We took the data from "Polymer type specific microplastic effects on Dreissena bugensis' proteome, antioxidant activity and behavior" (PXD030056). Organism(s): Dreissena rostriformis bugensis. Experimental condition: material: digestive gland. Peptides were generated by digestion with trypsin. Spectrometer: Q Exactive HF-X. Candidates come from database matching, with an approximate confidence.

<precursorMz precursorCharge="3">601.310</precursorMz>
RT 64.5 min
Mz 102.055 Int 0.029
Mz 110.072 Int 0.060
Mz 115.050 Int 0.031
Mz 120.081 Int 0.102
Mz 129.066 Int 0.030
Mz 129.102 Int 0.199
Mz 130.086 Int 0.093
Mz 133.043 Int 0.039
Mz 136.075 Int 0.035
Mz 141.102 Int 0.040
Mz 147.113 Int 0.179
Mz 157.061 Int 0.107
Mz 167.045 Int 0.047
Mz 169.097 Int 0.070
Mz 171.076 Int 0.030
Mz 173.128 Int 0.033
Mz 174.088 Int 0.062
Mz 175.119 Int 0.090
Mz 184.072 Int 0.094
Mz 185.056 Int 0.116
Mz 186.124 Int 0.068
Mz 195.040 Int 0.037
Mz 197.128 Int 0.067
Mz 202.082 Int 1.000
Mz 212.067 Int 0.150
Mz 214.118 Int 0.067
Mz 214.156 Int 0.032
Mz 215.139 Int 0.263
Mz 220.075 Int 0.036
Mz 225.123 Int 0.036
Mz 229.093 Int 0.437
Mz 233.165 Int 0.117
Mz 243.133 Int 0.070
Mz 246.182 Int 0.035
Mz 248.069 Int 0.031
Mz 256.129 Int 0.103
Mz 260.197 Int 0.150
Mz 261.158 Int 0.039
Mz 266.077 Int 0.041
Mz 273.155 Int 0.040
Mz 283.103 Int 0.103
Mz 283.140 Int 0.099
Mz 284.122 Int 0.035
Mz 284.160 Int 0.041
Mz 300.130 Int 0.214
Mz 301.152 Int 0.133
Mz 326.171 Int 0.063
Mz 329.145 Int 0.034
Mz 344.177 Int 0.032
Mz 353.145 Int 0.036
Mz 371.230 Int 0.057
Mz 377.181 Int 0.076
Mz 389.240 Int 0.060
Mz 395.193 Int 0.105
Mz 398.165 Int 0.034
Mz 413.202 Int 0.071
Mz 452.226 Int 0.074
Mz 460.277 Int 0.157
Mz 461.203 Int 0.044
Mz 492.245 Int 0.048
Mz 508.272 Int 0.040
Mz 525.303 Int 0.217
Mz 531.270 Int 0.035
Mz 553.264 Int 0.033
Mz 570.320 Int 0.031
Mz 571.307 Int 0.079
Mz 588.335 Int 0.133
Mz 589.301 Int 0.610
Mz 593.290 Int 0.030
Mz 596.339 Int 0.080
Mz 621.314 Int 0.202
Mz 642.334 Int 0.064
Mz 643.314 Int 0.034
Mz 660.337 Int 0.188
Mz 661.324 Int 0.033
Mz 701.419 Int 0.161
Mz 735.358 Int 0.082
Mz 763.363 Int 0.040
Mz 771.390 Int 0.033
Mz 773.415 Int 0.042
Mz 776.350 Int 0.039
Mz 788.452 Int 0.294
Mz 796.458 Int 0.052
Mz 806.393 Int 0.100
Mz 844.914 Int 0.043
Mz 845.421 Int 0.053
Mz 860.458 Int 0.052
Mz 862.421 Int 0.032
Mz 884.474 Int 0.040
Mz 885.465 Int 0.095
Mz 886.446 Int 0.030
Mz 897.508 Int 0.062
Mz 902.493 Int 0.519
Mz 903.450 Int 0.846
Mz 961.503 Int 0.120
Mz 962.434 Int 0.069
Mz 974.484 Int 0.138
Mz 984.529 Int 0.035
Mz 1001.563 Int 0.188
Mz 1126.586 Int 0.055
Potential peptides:
1. LFEEHGKVVEC[Carbamidomethyl]DIVK, very likely
Calculated mass: 1800.9080 Da
Share of listed intensity explained: 12%
Backbone bonds with an ion: 8 of 14
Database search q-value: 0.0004
Source protein: Uncharacterized protein (DPMN_101644, A0A9D4LI39)
Protein positions: 43-57
Observed mass: 1800.908 Da
Fragment ions:
147.11,y1
246.18,y2
763.36,y6
862.42,y7
961.50,y8
642.33,y11++
771.39,y13++
844.91,y14++
261.16,b2
129.10,y1-H2O
130.09,y1-NH3
845.42,y7-NH3
233.17,a2
102.06,imm E
110.07,imm H
120.08,imm F
133.04,imm C(cam)
Likely interfering peptide: SNVNSLQAELK/2 at m/z 601.82, with b2 202.08, y2 260.20, b3 301.15, y3 389.24, y4 460.28, y5 588.34, y6 701.42, y7 788.45, y8 902.49, y9 1001.56